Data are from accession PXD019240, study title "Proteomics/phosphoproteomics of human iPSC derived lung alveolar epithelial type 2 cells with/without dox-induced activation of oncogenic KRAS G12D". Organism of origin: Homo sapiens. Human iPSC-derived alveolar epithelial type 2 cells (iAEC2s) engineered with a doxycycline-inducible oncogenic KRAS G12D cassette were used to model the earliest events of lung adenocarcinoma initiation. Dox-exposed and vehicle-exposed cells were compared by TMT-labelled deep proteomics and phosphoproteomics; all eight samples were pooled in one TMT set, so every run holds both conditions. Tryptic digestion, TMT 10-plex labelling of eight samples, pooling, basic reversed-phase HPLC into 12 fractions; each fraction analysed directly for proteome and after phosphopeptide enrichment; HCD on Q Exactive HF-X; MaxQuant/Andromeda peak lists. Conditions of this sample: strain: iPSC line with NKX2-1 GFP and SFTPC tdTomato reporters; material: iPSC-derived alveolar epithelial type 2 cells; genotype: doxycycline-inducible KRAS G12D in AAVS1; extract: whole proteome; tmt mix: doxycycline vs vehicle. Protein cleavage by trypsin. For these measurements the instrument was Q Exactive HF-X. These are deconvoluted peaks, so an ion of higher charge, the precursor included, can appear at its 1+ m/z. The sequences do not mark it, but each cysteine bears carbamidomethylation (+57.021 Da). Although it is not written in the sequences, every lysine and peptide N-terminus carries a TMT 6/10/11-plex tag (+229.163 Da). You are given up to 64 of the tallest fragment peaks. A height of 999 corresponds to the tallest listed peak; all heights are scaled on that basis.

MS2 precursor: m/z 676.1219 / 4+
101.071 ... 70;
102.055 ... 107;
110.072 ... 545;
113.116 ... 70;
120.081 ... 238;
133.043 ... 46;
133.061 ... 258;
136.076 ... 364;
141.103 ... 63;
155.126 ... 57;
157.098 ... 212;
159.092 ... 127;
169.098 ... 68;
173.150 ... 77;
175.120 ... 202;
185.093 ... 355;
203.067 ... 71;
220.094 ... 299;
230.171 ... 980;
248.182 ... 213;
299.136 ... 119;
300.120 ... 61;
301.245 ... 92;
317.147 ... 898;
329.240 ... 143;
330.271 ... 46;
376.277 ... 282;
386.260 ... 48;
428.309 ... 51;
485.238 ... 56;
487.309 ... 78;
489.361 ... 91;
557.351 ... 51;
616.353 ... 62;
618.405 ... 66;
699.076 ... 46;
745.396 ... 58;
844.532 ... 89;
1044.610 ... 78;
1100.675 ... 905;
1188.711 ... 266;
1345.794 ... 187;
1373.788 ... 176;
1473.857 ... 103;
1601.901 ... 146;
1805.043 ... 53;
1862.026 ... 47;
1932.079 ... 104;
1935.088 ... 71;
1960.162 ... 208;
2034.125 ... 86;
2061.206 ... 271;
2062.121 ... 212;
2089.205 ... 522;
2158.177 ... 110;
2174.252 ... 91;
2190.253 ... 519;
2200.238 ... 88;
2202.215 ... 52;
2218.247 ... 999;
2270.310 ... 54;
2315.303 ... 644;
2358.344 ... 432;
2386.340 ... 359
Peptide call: VVEKADSWVEKEEPAPSN (99%)
Modifications: only the fixed ones; Molecular formula: C112[13C]12H196N25[15N]3O38; Matched intensity: 36%; Residues whose order the peaks leave open: K4-D6, S7-W8, V9-E10, K11-E12, P14-A15
Annotated peaks: E immonium = 102.055 | y1 = 133.061 | W immonium = 159.092 | y2-NH3 = 203.067 | y2 = 220.094 | cleaved tag = 230.171 | y3-H2O = 299.136 | y3-NH3 = 300.120 | a1 = 301.245 | y3 = 317.147 | b1 = 329.240 | b2 = 428.309 | y5 = 485.238 | b3 = 557.351 | internal-EKE = 616.353 | internal-EKEE = 745.396 | b12++ = 1044.610 | b6 = 1100.675 | a8 = 1345.794 | b8 = 1373.788 | b10 = 1601.901